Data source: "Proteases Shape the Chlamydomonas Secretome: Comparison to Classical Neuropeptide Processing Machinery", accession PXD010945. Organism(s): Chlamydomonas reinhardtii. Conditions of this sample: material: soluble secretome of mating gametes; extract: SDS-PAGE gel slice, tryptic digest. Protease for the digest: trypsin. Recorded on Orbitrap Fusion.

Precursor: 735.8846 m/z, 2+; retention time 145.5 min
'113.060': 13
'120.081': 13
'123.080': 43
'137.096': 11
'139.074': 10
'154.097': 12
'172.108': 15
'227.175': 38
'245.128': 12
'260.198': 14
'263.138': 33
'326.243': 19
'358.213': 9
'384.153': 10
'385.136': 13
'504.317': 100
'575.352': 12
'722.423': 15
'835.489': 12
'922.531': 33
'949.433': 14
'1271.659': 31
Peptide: QASDFSIFAPFLK
Certainty: 0.99
Modifications: none
Molecular formula: C71H103N15O19
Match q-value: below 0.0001
Order not fixed by the main ion series: Q1-A2, S3-F5, S6-I7, P10-F11, L12-K13
Fragment matches: {"y2": 260.198, "y4": 504.317, "y5": 575.352, "y6": 722.423, "y8": 922.531, "y11": 1271.659, "b4-18": 384.153, "b4-17": 385.136, "b9-18": 949.433, "a2": 172.108, "PF internal": 245.128, "PFL internal": 358.213, "immonium F": 120.081}